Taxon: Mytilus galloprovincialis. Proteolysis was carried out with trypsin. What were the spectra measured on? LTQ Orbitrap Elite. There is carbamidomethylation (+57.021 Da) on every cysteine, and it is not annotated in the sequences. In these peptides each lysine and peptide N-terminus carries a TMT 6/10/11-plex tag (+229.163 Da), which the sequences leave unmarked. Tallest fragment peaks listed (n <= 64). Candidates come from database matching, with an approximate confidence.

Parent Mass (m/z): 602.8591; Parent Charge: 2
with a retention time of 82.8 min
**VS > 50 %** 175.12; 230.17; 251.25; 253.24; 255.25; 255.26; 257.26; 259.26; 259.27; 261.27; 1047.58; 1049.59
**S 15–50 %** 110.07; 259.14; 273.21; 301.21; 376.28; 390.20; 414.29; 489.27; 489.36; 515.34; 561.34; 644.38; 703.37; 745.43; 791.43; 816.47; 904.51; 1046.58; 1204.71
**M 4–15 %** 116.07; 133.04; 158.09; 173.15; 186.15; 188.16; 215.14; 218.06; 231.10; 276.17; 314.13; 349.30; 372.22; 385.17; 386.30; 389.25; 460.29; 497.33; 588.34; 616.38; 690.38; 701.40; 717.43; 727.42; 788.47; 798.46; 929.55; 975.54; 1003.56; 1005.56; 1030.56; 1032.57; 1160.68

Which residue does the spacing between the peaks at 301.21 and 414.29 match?
The gap equals 113.08 and corresponds to leucine or isoleucine (L/I), which has a residue mass of 113.08.

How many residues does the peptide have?
It has 9 residues.

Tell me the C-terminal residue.
Arginine, i.e. R.

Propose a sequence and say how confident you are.
1. ALTETAITR (confidence 0.99)

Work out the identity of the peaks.
175.12 [y1], 276.17 [y2], 389.25 [y3], 460.29 [y4], 561.34 [y5], 690.38 [y6], 791.43 [y7], 904.51 [y8], 301.21 [b1], 414.29 [b2], 515.34 [b3], 644.38 [b4], 745.43 [b5], 816.47 [b6], 929.55 [b7], 158.09 [y1-17], 259.14 [y2-17], 372.22 [y3-17], 497.33 [b3-18], 727.42 [b5-18], 798.46 [b6-18], 273.21 [a1], 386.30 [a2], 616.38 [a4], 717.43 [a5], 788.47 [a6], 1204.71 [precursor], 230.17 [whole tag]

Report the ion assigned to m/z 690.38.
The ion observed at m/z 690.38 is y6. It represents the last 6 residues (ETAITR), charge 1+.

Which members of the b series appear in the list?
b1, b2, b3, b4, b5, b6 and b7.

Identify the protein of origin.
Sidoreflexin (MGAL_10B056904, A0A8B6FBT1), residues 251 to 259 (shared; other genes: 1).

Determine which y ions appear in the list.
y1, y2, y3, y4, y5, y6, y7 and y8.